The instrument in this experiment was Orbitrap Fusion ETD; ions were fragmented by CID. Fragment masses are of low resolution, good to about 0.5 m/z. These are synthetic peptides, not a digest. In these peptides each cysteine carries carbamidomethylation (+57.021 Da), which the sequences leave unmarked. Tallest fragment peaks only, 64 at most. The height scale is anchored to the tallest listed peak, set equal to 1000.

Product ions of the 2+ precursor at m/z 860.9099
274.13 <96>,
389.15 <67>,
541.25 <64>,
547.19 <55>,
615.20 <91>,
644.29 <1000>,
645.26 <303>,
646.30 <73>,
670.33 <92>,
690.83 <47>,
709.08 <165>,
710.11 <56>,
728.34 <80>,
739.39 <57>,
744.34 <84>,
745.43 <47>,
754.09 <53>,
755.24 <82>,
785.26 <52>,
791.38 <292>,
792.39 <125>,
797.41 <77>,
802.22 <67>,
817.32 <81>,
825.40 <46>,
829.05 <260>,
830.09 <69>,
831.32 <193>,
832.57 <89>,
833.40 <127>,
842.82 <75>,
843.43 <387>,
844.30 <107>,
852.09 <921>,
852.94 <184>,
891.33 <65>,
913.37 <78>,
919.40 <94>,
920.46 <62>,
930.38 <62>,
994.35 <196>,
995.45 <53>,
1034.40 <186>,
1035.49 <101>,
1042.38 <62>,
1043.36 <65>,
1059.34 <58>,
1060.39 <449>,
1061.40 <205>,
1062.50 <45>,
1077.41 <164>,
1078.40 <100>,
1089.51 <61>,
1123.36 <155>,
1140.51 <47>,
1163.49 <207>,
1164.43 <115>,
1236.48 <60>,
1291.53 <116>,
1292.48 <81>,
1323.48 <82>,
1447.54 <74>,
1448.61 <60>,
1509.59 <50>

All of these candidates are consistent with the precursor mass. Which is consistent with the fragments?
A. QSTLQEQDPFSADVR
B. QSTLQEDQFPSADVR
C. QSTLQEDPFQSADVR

B fits best. b and y ions matched: 10 for A, 14 for B and 10 for C.

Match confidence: 0.99
Identified fragments:
mz,ion
644.29,y6
852.09,precursor-H2O++
1060.39,b9-NH3
645.26,y6 iso1
791.38,y7
1163.49,y10
1061.40,b9-NH3 iso1
1034.40,y9
1077.41,b9
792.39,y7 iso1
1291.53,y11
1164.43,y10 iso1
1035.49,y9 iso1
1078.40,b9 iso1
274.13,y2
919.40,y8
670.33,b6-NH3
744.34,y13-H2O++
1292.48,y11 iso1
913.37,b8-NH3
1447.54,b13
389.15,y3
802.22,b7
541.25,b5-NH3
920.46,y8 iso1
930.38,b8
1448.61,b13 iso1
1059.34,b9-H2O
547.19,y5
785.26,b7-NH3